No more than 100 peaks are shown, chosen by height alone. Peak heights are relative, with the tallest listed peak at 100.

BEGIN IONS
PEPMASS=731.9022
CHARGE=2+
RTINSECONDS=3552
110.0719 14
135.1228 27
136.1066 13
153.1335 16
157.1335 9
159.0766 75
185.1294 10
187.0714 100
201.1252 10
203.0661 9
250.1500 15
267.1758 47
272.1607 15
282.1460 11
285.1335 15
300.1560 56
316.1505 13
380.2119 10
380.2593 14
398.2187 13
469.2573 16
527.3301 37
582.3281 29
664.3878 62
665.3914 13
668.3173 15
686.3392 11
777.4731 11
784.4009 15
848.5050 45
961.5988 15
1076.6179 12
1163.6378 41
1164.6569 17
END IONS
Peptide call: DALSDLALHFLNK[Label:13C(6)]
How sure: almost certain
Lower-ranked matches: -
Chemical formula: C60[13C]6H105N17O20
Theoretical neutral mass: 1461.7923 Da
Error: -1.7 ppm
Bonds covered: 11 of 12
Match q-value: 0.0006
Source protein: T-complex protein 1 subunit delta (Cct4, P80315)
Residues: 307-319
Observed mass: 1461.790 Da
Annotation: 110.0719 imm. H, 135.1228 y1-H2O, 136.1066 y1-NH3, 153.1335 y1, 157.1335 internal AL-CO, 159.0766 a2, 185.1294 internal AL, 187.0714 b2, 201.1252 internal LS, 203.0661 internal SD, 250.1500 y2-NH3, 267.1758 y2, 272.1607 a3, 282.1460 b3-H2O, 285.1335 internal HF, 300.1560 b3, 316.1505 internal LSD, 380.2593 y3, 398.2187 internal LHF, 469.2573 internal ALHF, 527.3301 y4, 582.3281 y10++, 664.3878 y5, 665.3914 y5 13C, 668.3173 b7-H2O, 686.3392 b7, 777.4731 y6, 848.5050 y7, 961.5988 y8, 1076.6179 y9, 1163.6378 y10

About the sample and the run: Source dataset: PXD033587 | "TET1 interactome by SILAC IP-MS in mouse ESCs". Sample source (organism): Mus musculus. Conditions of this sample: material: embryonic stem cells; silac mix: Tet1 FLAG IP (light) vs empty vector IP (heavy). Protease for the digest: trypsin. Spectra from LTQ Orbitrap Velos, fragmentation method HCD.